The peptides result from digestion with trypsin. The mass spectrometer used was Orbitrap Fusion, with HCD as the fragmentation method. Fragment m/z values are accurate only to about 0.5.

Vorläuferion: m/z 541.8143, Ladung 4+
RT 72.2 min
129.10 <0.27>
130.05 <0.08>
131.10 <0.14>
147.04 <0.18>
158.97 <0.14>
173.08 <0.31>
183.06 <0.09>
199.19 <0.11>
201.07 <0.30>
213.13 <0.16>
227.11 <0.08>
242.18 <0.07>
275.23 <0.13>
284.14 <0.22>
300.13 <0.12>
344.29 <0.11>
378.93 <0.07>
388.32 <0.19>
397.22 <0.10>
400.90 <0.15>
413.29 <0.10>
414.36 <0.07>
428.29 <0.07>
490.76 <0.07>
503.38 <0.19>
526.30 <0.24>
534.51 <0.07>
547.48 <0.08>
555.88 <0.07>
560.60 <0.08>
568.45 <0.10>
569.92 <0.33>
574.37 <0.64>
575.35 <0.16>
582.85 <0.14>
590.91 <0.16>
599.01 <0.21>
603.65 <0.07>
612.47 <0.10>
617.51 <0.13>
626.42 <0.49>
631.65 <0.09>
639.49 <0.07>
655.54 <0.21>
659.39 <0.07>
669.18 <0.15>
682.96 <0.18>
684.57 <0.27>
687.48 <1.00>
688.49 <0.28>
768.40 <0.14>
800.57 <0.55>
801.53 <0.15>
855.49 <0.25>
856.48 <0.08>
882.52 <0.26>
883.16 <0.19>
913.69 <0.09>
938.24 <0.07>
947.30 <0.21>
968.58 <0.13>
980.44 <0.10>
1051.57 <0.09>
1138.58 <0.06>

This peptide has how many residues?
The peptide has 20 residues.

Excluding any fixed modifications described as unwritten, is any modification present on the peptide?
No, nothing to report.

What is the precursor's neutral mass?
2163.228 Da, i.e. (m/z − 1.00728) × 4.

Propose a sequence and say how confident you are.
ISAESQRPVPDALILADLKK
Match probability: 0.99

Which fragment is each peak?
[(129.10, "y1-H2O+"), (147.04, "y1+"), (173.08, "a2+"), (183.06, "b2-H2O+"), (201.07, "b2+"), (275.23, "y2+"), (344.29, "y6++"), (388.32, "y3+"), (400.90, "y7++"), (503.38, "y4+"), (574.37, "y5+"), (575.35, "y5+ 13C"), (590.91, "b11++"), (599.01, "y11++"), (617.51, "b12-H2O++"), (626.42, "b12++"), (639.49, "y12-H2O++"), (655.54, "y18+++"), (682.96, "b13++"), (684.57, "y19+++"), (687.48, "y6+"), (688.49, "y6+ 13C"), (800.57, "y7+"), (801.53, "y7+ 13C"), (882.52, "y16++"), (913.69, "y8+"), (938.24, "y17-H2O++"), (947.30, "y17++"), (968.58, "b9+")]

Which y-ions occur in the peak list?
y1, y2, y3, y4, y5, y6, y7, y8, y11, y16, y17, y18 and y19.

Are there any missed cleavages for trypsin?
The count is 1, after K19.

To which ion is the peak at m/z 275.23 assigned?
Peak at m/z 275.23, assigned y2+: the last 2 residues (KK), charge 1+.